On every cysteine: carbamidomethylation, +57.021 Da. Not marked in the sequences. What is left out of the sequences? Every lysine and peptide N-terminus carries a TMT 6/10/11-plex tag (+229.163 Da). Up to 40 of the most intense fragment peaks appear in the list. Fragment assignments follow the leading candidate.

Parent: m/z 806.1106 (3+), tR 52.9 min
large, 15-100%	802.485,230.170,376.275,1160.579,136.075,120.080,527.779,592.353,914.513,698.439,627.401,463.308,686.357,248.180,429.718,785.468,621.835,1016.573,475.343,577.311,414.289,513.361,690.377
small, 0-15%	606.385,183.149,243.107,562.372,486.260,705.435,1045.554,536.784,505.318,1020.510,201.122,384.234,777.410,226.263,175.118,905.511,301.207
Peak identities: 376.275 -> y1 | 505.318 -> y2 | 592.353 -> y3 | 705.435 -> y4 | 802.485 -> y5 | 301.207 -> b1 | 414.289 -> b2 | 513.361 -> b3 | 627.401 -> b4 | 698.439 -> b5 | 785.468 -> b6 | 914.513 -> b7 | 1045.554 -> b8 | 1160.579 -> b9 | 201.122 -> internal LS | 243.107 -> internal QN | 230.170 -> tag ion
Peptide matches:
  AIVNASEMDIQNVPLSEK: firm, 99%
Modified residues: only the fixed ones
Elemental formula: C99[13C]8H180N24[15N]2O34S
Error: +0.6 ppm
Bond coverage: 14 of 17
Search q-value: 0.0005
Protein: Protein Mis18-beta (OIP5, O43482)
Protein positions: 178-195
Taxon: Homo sapiens
Observed mass: 2415.310 Da
Order taken from the database: I10-V13

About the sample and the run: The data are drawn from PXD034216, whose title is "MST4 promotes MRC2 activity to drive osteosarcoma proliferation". Organism(s): Homo sapiens. Experimental condition: strain: SaOS-2; material: osteosarcoma cells; tmt mix: MST4 overexpression and empty vector control, three replicates each. Enzymatic digestion was performed using trypsin. Spectra from Orbitrap Fusion, fragmentation method HCD.